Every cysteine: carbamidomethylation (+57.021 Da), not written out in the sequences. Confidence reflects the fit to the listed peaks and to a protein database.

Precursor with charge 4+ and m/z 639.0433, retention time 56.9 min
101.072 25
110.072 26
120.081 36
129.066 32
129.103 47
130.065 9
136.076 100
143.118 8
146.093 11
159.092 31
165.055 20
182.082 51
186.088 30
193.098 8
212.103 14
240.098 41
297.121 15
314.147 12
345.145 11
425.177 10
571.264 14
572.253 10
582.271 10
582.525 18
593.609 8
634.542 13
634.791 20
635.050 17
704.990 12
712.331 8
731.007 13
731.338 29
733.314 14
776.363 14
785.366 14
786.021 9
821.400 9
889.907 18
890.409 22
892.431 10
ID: QQGQFWGQKPWSQHYHQGYY (90%)
PTMs: none; Molecular formula: C120H153N33O31; Precursor mass error: +1.2 ppm; Explained intensity: 64%; Backbone bonds with an ion: 5 of 19; From protein: Heterogeneous nuclear ribonucleoprotein U (HNRNPU, Q00839); Precursor neutral mass: 2552.144 Da; Order taken from the database: Q1-G3, Q4-W6, G7-K9, P10-G18
Matched peaks: {"a1": 101.072, "imm. H": 110.072, "imm. F": 120.081, "imm. Y": 136.076, "imm. W": 159.092, "y1": 182.082, "internal QG": 186.088, "b2-NH3": 240.098, "b3-NH3": 297.121, "b3": 314.147, "y2": 345.145, "b4-NH3": 425.177, "b5-H2O": 571.264, "b5-NH3": 572.253, "y14+++": 593.609, "precursor-H2O++++": 634.542, "precursor-NH3++++": 634.791, "y11++": 733.314, "b13-NH3++": 785.366, "y14++": 889.907, "y14++ M+1": 890.409}

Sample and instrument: The sample was obtained from Homo sapiens. Experimental condition: extract: K-GG peptide immunoprecipitation. Fragmentation technique: HCD.